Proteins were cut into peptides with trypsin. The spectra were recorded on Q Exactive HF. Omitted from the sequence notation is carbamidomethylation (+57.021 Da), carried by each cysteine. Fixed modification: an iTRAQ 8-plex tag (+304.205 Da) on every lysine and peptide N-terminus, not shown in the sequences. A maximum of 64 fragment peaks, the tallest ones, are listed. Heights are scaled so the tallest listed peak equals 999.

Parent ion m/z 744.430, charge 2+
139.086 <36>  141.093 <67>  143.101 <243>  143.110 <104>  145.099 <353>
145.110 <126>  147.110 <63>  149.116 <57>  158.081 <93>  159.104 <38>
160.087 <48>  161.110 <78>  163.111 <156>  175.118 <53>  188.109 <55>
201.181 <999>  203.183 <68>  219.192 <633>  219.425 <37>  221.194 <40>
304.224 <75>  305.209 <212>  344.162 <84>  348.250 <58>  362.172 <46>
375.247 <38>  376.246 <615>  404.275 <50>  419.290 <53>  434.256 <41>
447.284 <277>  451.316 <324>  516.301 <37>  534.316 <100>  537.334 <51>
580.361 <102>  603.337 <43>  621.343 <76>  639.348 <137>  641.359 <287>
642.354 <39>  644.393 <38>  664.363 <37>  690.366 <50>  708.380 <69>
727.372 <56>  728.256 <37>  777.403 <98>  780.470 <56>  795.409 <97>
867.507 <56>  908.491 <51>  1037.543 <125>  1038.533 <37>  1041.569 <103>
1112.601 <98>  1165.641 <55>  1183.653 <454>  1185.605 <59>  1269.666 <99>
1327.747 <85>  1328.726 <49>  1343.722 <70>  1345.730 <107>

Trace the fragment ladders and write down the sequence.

The uncharged mass of the precursor at m/z 744.430 (2+) is 1486.845 Da.

y series (read from the C-terminus; start 19.018, water plus a proton):
y1 451.316: +432.298 = K(+304.21)
y2 580.361: +129.045 = E
y4 780.470: +200.109 = a gap that could be L/I + S, or T + V
y5 867.507: +87.037 = S
y7 1041.569: +174.062 = possibly S + S
y8 1112.601: +71.032 = A
Last y ion to whole peptide (MH+): 375.25 = A with the terminal +304.21

b series, read from the N-terminus, starting from a proton (1.007):
b1 376.246: +375.239 = A with the terminal +304.21
b2 447.284: +71.038 = A
b3 534.316: +87.032 = S
b4 621.343: +87.027 = S
b5 708.380: +87.037 = S
b6 795.409: +87.029 = S
b7 908.491: +113.082 = L/I
b8 1037.543: +129.052 = E
Mass difference, last b ion to MH+ minus H2O: 432.30 = K(+304.21)

Matched peptide: AASSSSLEK. Calculated mass: 1486.845 Da. These steps cannot tell L from I.

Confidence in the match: 0.99
Fragment annotation: 376.246: b1+, 451.316: y1+, 447.284: b2+, 305.209: whole tag, 1037.543: b8+, 1041.569: y7+, 580.361: y2+, 534.316: b3+, 1112.601: y8+, 777.403: b6-H2O+, 795.409: b6+, 621.343: b4+, 708.380: b5+, 348.250: a1+, 867.507: y5+, 780.470: y4+, 419.290: a2+, 908.491: b7+, 690.366: b5-H2O+, 603.337: b4-H2O+, 434.256: y5++, 516.301: b3-H2O+